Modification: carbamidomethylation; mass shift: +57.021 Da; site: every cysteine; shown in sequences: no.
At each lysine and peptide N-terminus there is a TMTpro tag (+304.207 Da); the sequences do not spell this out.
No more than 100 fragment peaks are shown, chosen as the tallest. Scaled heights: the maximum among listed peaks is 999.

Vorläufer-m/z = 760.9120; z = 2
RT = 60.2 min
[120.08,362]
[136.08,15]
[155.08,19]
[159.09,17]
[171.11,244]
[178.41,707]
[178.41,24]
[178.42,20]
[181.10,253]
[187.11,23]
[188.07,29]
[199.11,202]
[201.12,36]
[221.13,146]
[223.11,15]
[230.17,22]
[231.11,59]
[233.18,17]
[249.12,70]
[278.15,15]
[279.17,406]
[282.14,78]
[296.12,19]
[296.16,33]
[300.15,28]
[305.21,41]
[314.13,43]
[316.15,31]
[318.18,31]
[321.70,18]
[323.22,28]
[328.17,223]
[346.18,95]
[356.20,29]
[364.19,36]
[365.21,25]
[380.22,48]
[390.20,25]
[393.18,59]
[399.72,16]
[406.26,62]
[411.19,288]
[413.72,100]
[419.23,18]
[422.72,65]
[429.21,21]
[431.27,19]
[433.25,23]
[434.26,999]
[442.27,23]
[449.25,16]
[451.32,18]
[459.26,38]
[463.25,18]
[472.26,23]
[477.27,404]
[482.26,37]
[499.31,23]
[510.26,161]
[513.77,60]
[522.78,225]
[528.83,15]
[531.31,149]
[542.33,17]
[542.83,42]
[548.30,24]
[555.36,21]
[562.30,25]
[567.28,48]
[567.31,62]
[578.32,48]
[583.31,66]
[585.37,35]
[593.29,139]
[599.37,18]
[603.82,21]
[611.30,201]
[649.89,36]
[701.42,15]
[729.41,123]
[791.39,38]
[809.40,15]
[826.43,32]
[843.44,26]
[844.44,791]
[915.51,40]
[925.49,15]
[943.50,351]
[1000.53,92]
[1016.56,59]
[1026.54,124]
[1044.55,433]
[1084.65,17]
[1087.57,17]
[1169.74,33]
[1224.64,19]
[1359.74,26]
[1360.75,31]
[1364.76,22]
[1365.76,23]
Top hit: EPPTDVTPTFL (confidence 99%)
Theoretical neutral mass: 1519.8095 Da
Precursor mass error: -0.0 ppm
Explained intensity: 71%
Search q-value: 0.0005
Protein: GMP synthase [glutamine-hydrolyzing] (GMPS, P49915)
Protein positions: 570-580
Taxon: Homo sapiens
Cleavage: one end was not made by the enzyme
Order not fixed by the main ion series: P3-T4, F10-L11
Peak assignments: y2 (279.17), y3 (380.22), y4 (477.27), y5 (578.32), y10 (1087.57), b1 (434.26), b2 (531.31), b4 (729.41), b5 (844.44), b6 (943.50), b7 (1044.55), y4-18 (459.26), b5-18 (826.43), b6-18 (925.49), b7-18 (1026.54), b9-18 (1224.64), a1 (406.26), a4 (701.42), a6 (915.51), a7 (1016.56), internal-PT-28 (171.11), internal-PT-18 (181.10), internal-PT (199.11), internal-VT (201.12), internal-TF-28 (221.13), internal-TF-18 (231.11), internal-TF (249.12), internal-PPT-18 (278.15), internal-TPT-18 (282.14), internal-PTD-18 (296.12), internal-PPT (296.16), internal-TPT (300.15), internal-PTD (314.13), internal-TDV (316.15), internal-PTF-18 (328.17), internal-PTF (346.18), internal-PPTD (411.19), internal-PPTDV (510.26), internal-PPTDVT (611.30), immonium F (120.08), tag ion (305.21)

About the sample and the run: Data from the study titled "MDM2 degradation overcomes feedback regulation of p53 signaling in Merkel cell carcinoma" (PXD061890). The sample derives from Homo sapiens. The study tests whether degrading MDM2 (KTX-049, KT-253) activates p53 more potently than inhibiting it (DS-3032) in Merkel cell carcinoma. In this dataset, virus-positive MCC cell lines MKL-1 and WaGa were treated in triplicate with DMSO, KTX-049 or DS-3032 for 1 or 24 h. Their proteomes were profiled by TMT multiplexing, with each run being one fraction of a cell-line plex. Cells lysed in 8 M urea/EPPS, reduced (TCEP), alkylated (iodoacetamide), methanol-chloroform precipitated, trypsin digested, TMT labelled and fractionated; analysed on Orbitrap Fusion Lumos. The digestion used trypsin. Run on Orbitrap Fusion Lumos, fragmented with HCD.